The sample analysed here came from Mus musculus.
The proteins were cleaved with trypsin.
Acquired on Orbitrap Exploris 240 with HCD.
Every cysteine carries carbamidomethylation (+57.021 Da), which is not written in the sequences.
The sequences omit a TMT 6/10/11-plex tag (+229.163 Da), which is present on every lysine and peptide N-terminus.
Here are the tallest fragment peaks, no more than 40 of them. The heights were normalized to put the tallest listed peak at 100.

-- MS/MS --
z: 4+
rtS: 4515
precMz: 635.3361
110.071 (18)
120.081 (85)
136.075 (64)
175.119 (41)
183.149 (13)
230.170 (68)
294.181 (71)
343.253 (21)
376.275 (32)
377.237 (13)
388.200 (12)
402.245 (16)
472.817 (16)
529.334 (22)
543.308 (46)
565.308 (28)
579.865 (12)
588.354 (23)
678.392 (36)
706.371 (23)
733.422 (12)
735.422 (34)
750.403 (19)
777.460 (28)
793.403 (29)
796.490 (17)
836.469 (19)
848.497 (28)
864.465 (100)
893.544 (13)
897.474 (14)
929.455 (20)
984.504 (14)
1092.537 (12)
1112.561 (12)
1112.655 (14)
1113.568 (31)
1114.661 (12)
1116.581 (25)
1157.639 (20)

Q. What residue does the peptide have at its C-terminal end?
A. That is arginine (R).

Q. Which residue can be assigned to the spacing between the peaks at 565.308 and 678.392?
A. It works out to 113.084, which fits leucine or isoleucine (L/I) (residue mass 113.084).

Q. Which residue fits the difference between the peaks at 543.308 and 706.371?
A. The spacing of 163.063 matches tyrosine (Y), whose residue mass is 163.063.

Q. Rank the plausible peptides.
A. QGQYSPMAIEEQVAVIYAGVR
Probability: 99%
Alternatives: -

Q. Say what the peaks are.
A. 864.47 y16-H2O++, 230.17 tag ion, 136.08 imm. Y, 543.31 b3, 175.12 y1, 678.39 y6, 793.40 b5, 565.31 y5, 777.46 y7, 848.50 y8, 706.37 b4, 402.25 y4, 1092.54 b8